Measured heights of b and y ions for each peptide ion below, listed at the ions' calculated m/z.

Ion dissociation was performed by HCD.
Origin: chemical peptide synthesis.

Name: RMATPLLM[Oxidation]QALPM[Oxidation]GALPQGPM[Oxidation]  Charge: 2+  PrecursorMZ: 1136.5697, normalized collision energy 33
166.053:4 (y1),263.106:33 (y2),320.127:53 (y3),359.186:2 (b3),448.186:4 (y4),460.234:7 (b4),
545.239:100 (y5),565.296:2 (b10^2),658.323:7 (y6),670.365:3 (b12^2),670.370:3 (b6),783.455:5 (b7),
807.912:1 (b15^2),930.490:2 (b8),1030.470:9 (y10),1058.549:2 (b9),1129.586:4 (b10),1242.670:26 (b11),
1614.816:3 (b15),1727.901:11 (b16),1953.012:1 (b18)

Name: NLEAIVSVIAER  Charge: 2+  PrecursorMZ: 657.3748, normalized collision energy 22
175.119:4 (y1),228.134:79 (b2),304.162:8 (y2),357.177:41 (b3),375.199:22 (y3),428.214:61 (b4),
443.771:1 (y8^2),488.283:25 (y4),541.298:47 (b5),543.811:5 (y10^2),587.351:20 (y5),600.353:4 (y11^2),
640.366:26 (b6),674.383:73 (y6),727.398:7 (b7),773.452:100 (y7),826.467:2 (b8),886.536:47 (y8),
939.551:6 (b9),957.573:63 (y9),1010.588:3 (b10),1086.615:65 (y10),1139.631:1 (b11)

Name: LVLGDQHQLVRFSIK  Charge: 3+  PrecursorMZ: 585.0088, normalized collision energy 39
147.113:100 (y1),213.160:42 (b2),260.197:20 (y2),347.229:10 (y3),564.338:13 (y9^2),628.367:10 (y10^2),
650.398:18 (y5),714.391:23 (y12^2),749.467:17 (y6),770.933:19 (y13^2),820.468:7 (y14^2),862.551:32 (y7),
891.468:9 (b8),990.609:34 (y8),1127.668:15 (y9),1540.859:7 (y13)

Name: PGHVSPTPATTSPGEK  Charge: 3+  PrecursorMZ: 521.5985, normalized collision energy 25
147.113:1 (y1),155.081:1 (b2),239.624:1 (b5^2),276.155:1 (y2),288.150:8 (b6^2),292.140:3 (b3),
309.658:1 (y6^2),338.674:26 (b7^2),360.182:4 (y7^2),387.201:7 (b8^2),391.209:9 (b4),422.719:14 (b9^2),
430.230:10 (y4),444.227:100 (y9^2),473.243:5 (b10^2),478.241:14 (b5),517.262:10 (y5),523.767:1 (b11^2),
543.277:3 (y11^2),575.294:2 (b6),586.793:3 (y12^2),618.309:14 (y6),676.341:39 (b7),719.357:31 (y7),
790.394:14 (y8),844.431:4 (b9),887.447:28 (y9)

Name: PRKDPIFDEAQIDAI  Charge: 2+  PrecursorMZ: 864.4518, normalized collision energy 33
203.139:17 (y2),485.261:14 (b8^2),497.283:54 (b4),549.783:24 (b9^2),585.301:25 (b10^2),649.330:100 (b11^2),
705.872:18 (b12^2),707.420:25 (b6),763.386:41 (b13^2),798.904:29 (b14^2),854.488:18 (b7),969.515:36 (b8),
1098.558:19 (b9),1169.595:19 (b10),1297.654:27 (b11)

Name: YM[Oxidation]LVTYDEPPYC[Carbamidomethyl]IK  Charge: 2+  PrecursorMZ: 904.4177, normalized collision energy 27
147.113:3 (y1),260.197:4 (y2),311.106:79 (b2),420.228:11 (y3),424.190:79 (b3),523.258:24 (b4),
583.291:2 (y4),624.306:8 (b5),643.292:1 (y10^2),680.344:9 (y5),749.368:1 (y12^2),777.396:86 (y6),
787.370:2 (b6),822.886:1 (y13^2),902.396:3 (b7),906.439:22 (y7),1021.466:31 (y8),1031.439:4 (b8),
1128.492:1 (b9),1184.529:36 (y9),1225.545:1 (b10),1285.577:100 (y10),1384.645:32 (y11),1388.608:1 (b11),
1497.729:37 (y12),1548.639:1 (b12)

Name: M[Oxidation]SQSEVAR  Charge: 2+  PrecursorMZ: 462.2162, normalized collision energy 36
175.119:26 (y1),345.224:22 (y3),474.267:17 (y4),561.299:100 (y5),689.358:27 (y6),776.390:26 (y7)

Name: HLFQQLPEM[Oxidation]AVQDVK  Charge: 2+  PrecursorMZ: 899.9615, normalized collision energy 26
147.113:11 (y1),246.181:35 (y2),251.150:97 (b2),361.208:12 (y3),398.219:22 (b3),489.267:12 (y4),
526.277:19 (b4),588.335:6 (y5),606.298:7 (b10^2),654.336:33 (b5),655.832:2 (b11^2),659.372:7 (y6),
767.420:100 (b6),774.890:2 (y13^2),777.375:6 (b13^2),806.408:5 (y7),826.909:5 (b14^2),831.432:2 (y14^2),
935.450:2 (y8),993.515:7 (b8),1032.503:87 (y9),1140.551:5 (b9),1145.587:22 (y10),1211.588:7 (b10),
1273.646:13 (y11),1310.656:10 (b11),1401.704:11 (y12),1438.715:5 (b12),1548.773:29 (y13),1553.742:12 (b13)